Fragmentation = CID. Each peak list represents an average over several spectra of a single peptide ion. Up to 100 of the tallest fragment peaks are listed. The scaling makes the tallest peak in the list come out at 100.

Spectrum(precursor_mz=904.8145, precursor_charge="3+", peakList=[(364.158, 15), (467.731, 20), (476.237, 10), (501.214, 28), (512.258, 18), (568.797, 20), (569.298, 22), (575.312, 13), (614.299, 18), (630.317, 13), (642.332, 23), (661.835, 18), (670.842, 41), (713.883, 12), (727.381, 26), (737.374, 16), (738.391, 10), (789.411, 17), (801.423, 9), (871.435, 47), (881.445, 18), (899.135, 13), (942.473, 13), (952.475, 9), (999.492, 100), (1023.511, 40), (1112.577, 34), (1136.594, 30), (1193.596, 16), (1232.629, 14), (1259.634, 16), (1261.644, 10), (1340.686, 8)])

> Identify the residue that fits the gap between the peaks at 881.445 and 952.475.
Here the gap is 71.030, a match for alanine (A) with its residue mass of 71.037.

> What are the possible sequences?
HIGQTTVGSAAIFGLFLGAGSLIHC[+57.0215]GK, near certain

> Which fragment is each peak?
m/z 364.158: y3
m/z 501.214: y4
m/z 614.299: y5
m/z 727.381: y6
m/z 871.435: y8
m/z 942.473: y9
m/z 999.492: y10
m/z 1112.577: y11
m/z 1259.634: y12
m/z 630.317: y12++
m/z 737.374: b7
m/z 881.445: b9
m/z 952.475: b10
m/z 1023.511: b11
m/z 512.258: b11++
m/z 1136.594: b12
m/z 568.797: b12++
m/z 642.332: b13++
m/z 1340.686: b14
m/z 670.842: b14++
m/z 467.731: b10-H2O++
m/z 661.835: b14-H2O++
m/z 899.135: precursor-NH3+++
m/z 569.298: b12++ isotope

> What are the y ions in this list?
y3, y4, y5, y6, y8, y9, y10, y11 and y12.

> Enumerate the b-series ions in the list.
b7, b9, b10, b11, b12, b13 and b14.

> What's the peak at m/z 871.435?
At m/z 871.435 the ion is y8, which denotes the last 8 residues (GSLIHCGK), charge 1+.

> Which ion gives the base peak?
Peak m/z 999.492 -> y10: the last 10 residues (GAGSLIHCGK), charge 1+.